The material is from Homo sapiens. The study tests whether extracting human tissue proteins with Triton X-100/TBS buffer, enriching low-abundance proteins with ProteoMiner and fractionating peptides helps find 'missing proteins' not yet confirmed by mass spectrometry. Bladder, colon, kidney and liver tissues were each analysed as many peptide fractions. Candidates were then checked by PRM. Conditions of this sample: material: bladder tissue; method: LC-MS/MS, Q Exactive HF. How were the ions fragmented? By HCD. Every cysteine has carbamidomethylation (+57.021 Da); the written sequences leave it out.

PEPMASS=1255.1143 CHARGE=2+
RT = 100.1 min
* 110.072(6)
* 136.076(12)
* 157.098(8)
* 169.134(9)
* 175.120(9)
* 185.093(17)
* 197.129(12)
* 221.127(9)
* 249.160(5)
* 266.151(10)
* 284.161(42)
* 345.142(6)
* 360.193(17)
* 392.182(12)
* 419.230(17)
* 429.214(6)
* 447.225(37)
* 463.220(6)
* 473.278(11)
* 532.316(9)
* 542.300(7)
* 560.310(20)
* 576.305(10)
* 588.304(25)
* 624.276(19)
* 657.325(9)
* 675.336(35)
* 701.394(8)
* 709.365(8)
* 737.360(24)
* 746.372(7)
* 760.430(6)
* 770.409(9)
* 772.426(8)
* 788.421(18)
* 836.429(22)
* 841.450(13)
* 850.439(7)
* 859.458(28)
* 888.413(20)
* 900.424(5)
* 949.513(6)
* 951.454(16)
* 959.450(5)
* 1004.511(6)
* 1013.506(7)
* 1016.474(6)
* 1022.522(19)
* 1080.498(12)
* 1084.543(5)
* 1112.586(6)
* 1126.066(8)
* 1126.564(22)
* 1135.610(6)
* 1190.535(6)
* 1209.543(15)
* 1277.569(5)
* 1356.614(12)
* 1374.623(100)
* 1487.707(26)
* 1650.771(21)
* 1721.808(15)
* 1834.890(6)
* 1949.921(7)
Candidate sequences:
1. SPVYLDLAYLPSGSSAHLVDEEF | secure, 99%
Modified residues: none
Monoisotopic mass: 2508.2060 Da
Precursor error: +3.2 ppm
Intensity explained: 73%
Bonds covered: 13 of 22
Protein match: Microtubule-associated protein 1S (MAP1S, Q66K74)
Precursor neutral mass: 2508.214 Da
Identified fragments:
mz,ion
110.072,imm H
136.076,imm Y
157.098,a2
169.134,internal PV-CO
185.093,b2
197.129,internal PV
266.151,b3-H2O
284.161,b3
360.193,internal PVY
392.182,internal YLD
419.230,a4
429.214,b4-H2O
447.225,b4
463.220,internal DLAY
473.278,internal PVYL
532.316,a5
542.300,b5-H2O
560.310,b5
588.304,internal PVYLD
657.325,b6-H2O
675.336,b6
701.394,internal PVYLDL
760.430,a7
770.409,b7-H2O
788.421,b7
841.450,b8-H2O
859.458,b8
888.413,y7
959.450,y8
1004.511,b9-H2O
1022.522,b9
1135.610,b10
1190.535,y11
1277.569,y12
1356.614,y13-H2O
1374.623,y13
1487.707,y14
1650.771,y15
1721.808,y16
1834.890,y17
1949.921,y18